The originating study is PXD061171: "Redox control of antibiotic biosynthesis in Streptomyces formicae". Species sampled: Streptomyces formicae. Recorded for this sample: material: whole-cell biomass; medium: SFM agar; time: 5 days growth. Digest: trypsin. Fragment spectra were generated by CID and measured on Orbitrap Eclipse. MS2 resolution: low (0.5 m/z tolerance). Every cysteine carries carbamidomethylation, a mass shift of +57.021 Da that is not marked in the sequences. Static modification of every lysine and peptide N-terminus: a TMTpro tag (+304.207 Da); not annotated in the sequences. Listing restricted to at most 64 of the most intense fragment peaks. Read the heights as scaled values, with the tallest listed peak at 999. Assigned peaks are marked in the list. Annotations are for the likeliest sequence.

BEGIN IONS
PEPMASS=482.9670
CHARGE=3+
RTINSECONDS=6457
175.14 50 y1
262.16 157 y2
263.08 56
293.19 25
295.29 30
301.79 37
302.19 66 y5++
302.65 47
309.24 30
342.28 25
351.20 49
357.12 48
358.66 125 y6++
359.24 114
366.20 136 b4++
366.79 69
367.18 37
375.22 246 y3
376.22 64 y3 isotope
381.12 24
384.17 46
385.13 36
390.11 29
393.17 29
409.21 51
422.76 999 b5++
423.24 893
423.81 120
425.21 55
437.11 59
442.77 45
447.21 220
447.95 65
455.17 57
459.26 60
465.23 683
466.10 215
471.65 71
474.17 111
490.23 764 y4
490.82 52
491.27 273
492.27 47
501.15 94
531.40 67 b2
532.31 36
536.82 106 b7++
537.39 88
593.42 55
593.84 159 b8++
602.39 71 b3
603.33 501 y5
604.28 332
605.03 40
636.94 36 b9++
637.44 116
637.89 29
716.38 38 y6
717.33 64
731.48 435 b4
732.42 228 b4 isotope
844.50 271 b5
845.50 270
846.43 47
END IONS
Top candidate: LIAELLDISR, probability 99%
Modifications: only the fixed ones; Theoretical neutral mass: 1445.8778 Da; Bond coverage: 8 of 9; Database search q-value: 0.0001; Observed mass: 1445.879 Da